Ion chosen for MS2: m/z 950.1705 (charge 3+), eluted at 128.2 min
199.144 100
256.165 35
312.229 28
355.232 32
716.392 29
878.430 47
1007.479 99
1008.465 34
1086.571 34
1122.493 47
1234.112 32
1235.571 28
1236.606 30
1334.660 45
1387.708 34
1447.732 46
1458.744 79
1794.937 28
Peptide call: VVLAAATWQNPHLIVLDEPTNYLDR (90%)
Elemental formula: C130H202N34O38
Monoisotopic mass: 2847.4919 Da
Error: -0.8 ppm
Cleavages seen: 9 of 24
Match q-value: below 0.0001
From protein: Elongation factor 3 (CHLRE_04g222700v5, A8ISZ1)
Residues: 918-942
Measured neutral mass: 2847.490 Da
Residues the ladder does not order: A4-N10, P11-L13, P19-R25
Peak identities:
199.144 100 b2+
256.165 35 int. LAA
312.229 28 b3+
355.232 32 int. VLAA
716.392 29 n/a
878.430 47 y7+
1007.479 99 y8+
1008.465 34 n/a
1086.571 34 n/a
1122.493 47 y9+
1234.112 32 n/a
1235.571 28 y10+
1236.606 30 n/a
1334.660 45 y11+
1387.708 34 n/a
1447.732 46 y12+
1458.744 79 n/a
1794.937 28 y15+

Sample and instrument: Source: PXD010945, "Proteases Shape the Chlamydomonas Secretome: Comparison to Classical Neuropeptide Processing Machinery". Organism: Chlamydomonas reinhardtii. Soluble mating secretome separated by SDS-PAGE, gel slices in-gel digested with trypsin; nanoUPLC C18 reversed-phase, 3-35% acetonitrile gradient, Orbitrap Fusion DDA; Mascot search. Experimental condition: material: soluble secretome of mating gametes; extract: SDS-PAGE gel slice, tryptic digest. The digest was prepared with trypsin. The instrument in this experiment was Orbitrap Fusion.